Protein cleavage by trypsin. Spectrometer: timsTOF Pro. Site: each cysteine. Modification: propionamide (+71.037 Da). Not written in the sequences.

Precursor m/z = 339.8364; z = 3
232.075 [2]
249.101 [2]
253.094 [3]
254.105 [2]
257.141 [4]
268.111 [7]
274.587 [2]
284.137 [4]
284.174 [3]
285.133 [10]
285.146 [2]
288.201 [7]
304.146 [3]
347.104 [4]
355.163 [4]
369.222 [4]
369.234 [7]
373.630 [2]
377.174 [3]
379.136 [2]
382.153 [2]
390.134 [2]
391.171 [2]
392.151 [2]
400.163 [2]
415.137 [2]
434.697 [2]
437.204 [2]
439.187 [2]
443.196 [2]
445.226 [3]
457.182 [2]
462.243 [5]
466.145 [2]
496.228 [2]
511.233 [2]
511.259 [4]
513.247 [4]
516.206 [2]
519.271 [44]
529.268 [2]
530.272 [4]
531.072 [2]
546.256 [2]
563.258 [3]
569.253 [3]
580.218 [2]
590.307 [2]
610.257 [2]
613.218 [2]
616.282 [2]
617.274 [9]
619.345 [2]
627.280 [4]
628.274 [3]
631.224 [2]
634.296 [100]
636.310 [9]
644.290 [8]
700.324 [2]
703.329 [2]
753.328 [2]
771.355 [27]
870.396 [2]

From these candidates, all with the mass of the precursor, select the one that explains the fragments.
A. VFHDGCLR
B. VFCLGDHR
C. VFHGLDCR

A: VFHDGCLR. b and y ions that find a matching peak: 5 for A, 1 for B and 2 for C.

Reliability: confident, 99%
Peak annotations:
y5: 634.296
y4: 519.271
y6: 771.355
int FH: 285.133
y5-NH3: 617.274
y2: 288.201
y3: 462.243
int DGC: 347.104
int FH-CO: 257.141
int HD: 253.094
y6-H2O^2: 377.174
y3-NH3: 445.226
y5-H2O: 616.282
int FHDG: 457.182
int FHD: 400.163
int GC: 232.075